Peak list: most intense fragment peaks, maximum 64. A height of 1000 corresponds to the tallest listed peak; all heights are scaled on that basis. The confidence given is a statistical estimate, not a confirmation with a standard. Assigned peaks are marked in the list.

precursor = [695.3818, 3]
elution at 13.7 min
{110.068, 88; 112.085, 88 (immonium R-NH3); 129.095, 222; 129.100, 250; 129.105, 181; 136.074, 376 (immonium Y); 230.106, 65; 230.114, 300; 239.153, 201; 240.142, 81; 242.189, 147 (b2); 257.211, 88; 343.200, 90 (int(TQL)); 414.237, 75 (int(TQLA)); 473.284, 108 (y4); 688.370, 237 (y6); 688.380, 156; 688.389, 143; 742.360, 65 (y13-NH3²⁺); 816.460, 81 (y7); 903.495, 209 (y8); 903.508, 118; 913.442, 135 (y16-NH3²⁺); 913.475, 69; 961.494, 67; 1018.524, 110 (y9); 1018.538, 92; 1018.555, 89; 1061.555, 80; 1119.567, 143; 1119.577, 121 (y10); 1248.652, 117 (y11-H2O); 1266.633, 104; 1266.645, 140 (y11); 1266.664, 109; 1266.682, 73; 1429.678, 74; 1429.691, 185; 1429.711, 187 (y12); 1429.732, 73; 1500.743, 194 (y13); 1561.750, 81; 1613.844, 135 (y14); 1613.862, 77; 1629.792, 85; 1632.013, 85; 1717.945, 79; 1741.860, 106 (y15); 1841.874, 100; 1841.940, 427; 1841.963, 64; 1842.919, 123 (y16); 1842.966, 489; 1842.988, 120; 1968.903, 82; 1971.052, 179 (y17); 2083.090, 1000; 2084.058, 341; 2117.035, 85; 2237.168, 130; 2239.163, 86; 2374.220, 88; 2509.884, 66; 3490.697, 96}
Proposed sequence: LKTQLAYFTDSKNTGRQL - confident
Monoisotopic mass: 2083.1062 Da; Intensity explained: 31%; Organism: Homo sapiens; Measured neutral mass: 2083.124 Da; Order not shown by the fragments: N13-T14, G15-L18

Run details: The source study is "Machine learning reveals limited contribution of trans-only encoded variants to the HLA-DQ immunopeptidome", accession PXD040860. Organism(s): Homo sapiens. Recorded for this sample: run type: fraction series; strain: IHW09061; material: HLA-homozygous B lymphoblastoid cells; medium: RPMI with 15% fetal bovine serum and sodium pyruvate; extract: HLA-DQ-bound peptides (SPVL3 antibody affinity eluate); fraction: RP-HPLC fraction 21. The peptides were measured without protease digestion. MS instrument: TripleTOF 5600.